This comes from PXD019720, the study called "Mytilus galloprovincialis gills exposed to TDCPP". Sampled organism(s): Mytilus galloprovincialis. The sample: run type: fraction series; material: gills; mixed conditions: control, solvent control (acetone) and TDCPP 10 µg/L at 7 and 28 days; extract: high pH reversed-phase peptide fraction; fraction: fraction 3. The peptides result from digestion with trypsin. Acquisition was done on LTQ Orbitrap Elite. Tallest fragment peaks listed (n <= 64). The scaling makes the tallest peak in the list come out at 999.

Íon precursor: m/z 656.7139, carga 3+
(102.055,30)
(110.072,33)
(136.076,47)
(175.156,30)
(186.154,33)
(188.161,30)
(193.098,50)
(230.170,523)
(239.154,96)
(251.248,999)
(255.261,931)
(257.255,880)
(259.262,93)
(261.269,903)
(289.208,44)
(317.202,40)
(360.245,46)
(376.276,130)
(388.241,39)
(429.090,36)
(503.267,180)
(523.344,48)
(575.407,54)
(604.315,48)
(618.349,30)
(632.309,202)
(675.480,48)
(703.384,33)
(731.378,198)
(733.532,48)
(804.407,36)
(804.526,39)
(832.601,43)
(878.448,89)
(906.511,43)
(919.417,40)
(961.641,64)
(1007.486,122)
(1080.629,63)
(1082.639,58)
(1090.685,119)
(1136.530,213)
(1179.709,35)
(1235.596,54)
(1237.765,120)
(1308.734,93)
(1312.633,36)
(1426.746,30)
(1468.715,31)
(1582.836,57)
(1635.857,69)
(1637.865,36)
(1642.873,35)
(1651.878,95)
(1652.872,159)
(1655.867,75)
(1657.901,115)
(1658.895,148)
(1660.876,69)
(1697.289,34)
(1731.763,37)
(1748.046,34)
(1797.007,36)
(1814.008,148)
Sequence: (+229.16)-SADEVFEEVK(+229.16)K(+229.16) [0.99]
Formula: C80[13C]12H149N16[15N]3O27; Precursor error: +0.8 ppm; Bonds covered: 10 of 10; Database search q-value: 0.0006; Protein's organism: Mytilus galloprovincialis; Order taken from the database: none
Peak assignments:
376.28 y1
733.53 y2
832.60 y3
961.64 y4
1090.69 y5
1237.77 y6
317.20 b1
388.24 b2
503.27 b3
632.31 b4
731.38 b5
878.45 b6
1007.49 b7
1136.53 b8
1235.60 b9
289.21 a1
360.25 a2
604.32 a4
703.38 a5
102.06 Imm-E
230.17 tag ion